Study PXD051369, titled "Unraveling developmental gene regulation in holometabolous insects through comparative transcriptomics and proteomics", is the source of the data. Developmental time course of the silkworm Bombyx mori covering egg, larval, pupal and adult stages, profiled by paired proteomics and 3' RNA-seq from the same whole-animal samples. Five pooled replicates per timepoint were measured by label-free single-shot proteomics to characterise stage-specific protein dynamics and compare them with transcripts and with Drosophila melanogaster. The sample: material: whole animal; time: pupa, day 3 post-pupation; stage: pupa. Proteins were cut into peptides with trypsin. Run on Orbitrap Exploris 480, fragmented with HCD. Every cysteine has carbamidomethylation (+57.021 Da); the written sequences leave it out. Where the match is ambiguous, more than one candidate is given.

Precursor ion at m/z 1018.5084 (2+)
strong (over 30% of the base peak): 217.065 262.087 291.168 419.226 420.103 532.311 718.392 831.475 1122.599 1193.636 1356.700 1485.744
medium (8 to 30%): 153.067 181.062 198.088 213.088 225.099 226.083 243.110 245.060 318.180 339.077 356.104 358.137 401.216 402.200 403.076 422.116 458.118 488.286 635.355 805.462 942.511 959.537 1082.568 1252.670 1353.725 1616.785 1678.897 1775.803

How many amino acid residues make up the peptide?
19 residues in total.

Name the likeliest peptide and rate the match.
1. NQDPDLTGLNYAVFGLGNK, probability 0.99

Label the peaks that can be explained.
y3 = 318.180, y5 = 488.286, y6 = 635.355, y8 = 805.462, y10 = 1082.568, y12 = 1252.670, y13 = 1353.725, y16 = 1678.897, b2 = 243.110, b3 = 358.137, b2-H2O = 225.099, b2-NH3 = 226.083
Likely co-fragmented peptide: M[+15.9949]NCMEYAYQLWLQGSK, 2+, precursor 1019.44. Ions: b2 = 262.087, y3 = 291.168, y4 = 419.226, b3 = 422.116, y5 = 532.311, y6 = 718.392, y7 = 831.475, y8 = 959.537, y9 = 1122.599, y10 = 1193.636, y11 = 1356.700, y12 = 1485.744, y13 = 1616.785